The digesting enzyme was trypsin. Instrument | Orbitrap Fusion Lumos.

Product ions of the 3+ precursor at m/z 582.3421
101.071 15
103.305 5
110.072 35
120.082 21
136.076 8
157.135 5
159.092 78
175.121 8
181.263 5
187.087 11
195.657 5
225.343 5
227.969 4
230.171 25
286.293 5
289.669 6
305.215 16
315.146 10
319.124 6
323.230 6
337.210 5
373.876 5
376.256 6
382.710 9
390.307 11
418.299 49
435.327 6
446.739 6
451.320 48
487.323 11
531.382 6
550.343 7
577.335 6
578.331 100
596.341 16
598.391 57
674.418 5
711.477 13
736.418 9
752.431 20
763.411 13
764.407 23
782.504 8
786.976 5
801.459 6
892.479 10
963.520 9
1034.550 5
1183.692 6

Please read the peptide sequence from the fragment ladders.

Precursor (3+) at m/z 582.3421: neutral mass 1744.004 Da.

Reading from the C-terminal end, the y series starts at water plus a proton (19.018):
y1 451.320: +432.302 = K(+304.21)
y2 598.391: +147.071 = F
y3 711.477: +113.086 = L/I
y4 782.504: +71.027 = A
Last y -> MH+ (whole peptide): 962.51 = a gap, not read here

Here is the b series, read from the N-terminus and starting from a proton (1.007):
b1 418.299: +417.292 = L/I with the terminal +304.21
b2 578.331: +160.032 = C(+57.02)
b3 764.407: +186.076 = W
b4 892.479: +128.072 = Q
b5 963.520: +71.041 = A
b6 1034.550: +71.030 = A
Between the last b ion and the whole peptide (MH+ - H2O): 692.45 = a gap, not read here

The matched peptide is [TMTpro]-IC[Carbamidomethyl]WQAAIFK[TMTpro], calculated mass 1743.999 Da. The ladders do not distinguish L from I.

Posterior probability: 99%
Annotated peaks:
  101.071 immonium Q
  120.082 immonium F
  159.092 immonium W
  305.215 intact tag
  315.146 WQ internal
  390.307 a1
  418.299 b1
  451.320 y1
  550.343 a2
  578.331 b2
  598.391 y2
  711.477 y3
  736.418 a3
  764.407 b3
  782.504 y4
  892.479 b4
  963.520 b5
  1034.550 b6